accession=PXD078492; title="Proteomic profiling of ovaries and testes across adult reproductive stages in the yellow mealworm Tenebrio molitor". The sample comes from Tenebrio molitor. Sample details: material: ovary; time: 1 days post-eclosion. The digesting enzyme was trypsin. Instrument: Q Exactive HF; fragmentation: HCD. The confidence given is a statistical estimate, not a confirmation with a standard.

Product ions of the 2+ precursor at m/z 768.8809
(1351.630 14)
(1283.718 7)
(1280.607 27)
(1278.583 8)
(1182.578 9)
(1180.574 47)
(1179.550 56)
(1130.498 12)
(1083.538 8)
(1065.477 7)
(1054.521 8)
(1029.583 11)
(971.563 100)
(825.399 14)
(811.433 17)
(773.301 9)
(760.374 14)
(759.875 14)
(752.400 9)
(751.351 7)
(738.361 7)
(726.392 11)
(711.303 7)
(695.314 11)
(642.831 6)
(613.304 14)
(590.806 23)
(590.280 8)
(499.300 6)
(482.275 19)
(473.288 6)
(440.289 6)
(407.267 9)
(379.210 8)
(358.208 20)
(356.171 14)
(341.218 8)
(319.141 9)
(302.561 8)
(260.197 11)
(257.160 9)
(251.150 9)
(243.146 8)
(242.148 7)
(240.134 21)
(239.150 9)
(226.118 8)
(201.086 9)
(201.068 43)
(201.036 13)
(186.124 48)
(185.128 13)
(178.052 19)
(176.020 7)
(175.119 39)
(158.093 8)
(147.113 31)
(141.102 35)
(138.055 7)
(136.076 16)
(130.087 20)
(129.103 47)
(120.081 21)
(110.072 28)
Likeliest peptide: (cam)-KATPQESSEDFLK, 0.80 / K(cam)ATPQESSEDFLK, 0.05
Localization is not certain.
Organism: Tenebrio molitor
Ion assignments, assuming the first:
(1351.630 14) <y12>
(1283.718 7) <none>
(1280.607 27) <y11>
(1278.583 8) <none>
(1182.578 9) <none>
(1180.574 47) <none>
(1179.550 56) <y10>
(1130.498 12) <b10>
(1083.538 8) <none>
(1065.477 7) <y9-NH3>
(1054.521 8) <none>
(1029.583 11) <none>
(971.563 100) <none>
(825.399 14) <y7>
(811.433 17) <none>
(773.301 9) <none>
(760.374 14) <parent-NH3++>
(759.875 14) <parent-H2O++>
(752.400 9) <none>
(751.351 7) <none>
(738.361 7) <y6>
(726.392 11) <none>
(711.303 7) <none>
(695.314 11) <none>
(642.831 6) <none>
(613.304 14) <none>
(590.806 23) <none>
(590.280 8) <y10++>
(499.300 6) <none>
(482.275 19) <none>
(473.288 6) <none>
(440.289 6) <none>
(407.267 9) <y3>
(379.210 8) <none>
(358.208 20) <b3>
(356.171 14) <none>
(341.218 8) <none>
(319.141 9) <none>
(302.561 8) <none>
(260.197 11) <y2>
(257.160 9) <b2>
(251.150 9) <none>
(243.146 8) <none>
(242.148 7) <none>
(240.134 21) <b2-NH3>
(239.150 9) <b2-H2O>
(226.118 8) <none>
(201.086 9) <none>
(201.068 43) <none>
(201.036 13) <none>
(186.124 48) <b1>
(185.128 13) <none>
(178.052 19) <none>
(176.020 7) <none>
(175.119 39) <none>
(158.093 8) <none>
(147.113 31) <y1>
(141.102 35) <none>
(138.055 7) <none>
(136.076 16) <none>
(130.087 20) <y1-NH3>
(129.103 47) <y1-H2O>
(120.081 21) <immonium F>
(110.072 28) <none>